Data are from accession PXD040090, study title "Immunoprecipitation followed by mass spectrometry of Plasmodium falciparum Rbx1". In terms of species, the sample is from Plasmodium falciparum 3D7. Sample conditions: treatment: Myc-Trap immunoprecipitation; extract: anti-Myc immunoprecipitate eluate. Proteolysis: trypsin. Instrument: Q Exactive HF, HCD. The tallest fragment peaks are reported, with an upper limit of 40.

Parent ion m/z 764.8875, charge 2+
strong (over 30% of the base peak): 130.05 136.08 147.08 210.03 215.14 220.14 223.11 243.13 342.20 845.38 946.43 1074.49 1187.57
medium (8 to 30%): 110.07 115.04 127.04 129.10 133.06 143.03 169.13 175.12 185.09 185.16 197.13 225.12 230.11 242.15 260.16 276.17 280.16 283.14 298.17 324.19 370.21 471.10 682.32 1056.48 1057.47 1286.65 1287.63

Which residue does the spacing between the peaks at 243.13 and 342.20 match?
The gap equals 99.07 and corresponds to valine (V), which has a residue mass of 99.07.

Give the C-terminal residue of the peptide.
It is arginine (R).

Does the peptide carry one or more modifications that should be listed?
Negative.

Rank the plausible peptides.
1. EIVLQTYNYETR (confidence 99%)

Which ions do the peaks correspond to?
{"175.12": "y(1)", "276.17": "y(2)", "682.32": "y(5)", "845.38": "y(6)", "946.43": "y(7)", "1074.49": "y(8)", "1187.57": "y(9)", "1286.65": "y(10)", "243.13": "b(2)", "342.20": "b(3)", "1056.48": "y(8)-H2O", "1057.47": "y(8)-NH3", "225.12": "b(2)-H2O", "324.19": "b(3)-H2O", "215.14": "a(2)", "230.11": "QT internal", "242.15": "LQ internal", "136.08": "immonium Y"}

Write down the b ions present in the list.
b2 and b3.

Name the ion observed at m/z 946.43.
Ion: y(7). m/z: 946.43. Corresponds to the last 7 residues (TYNYETR), charge 1+.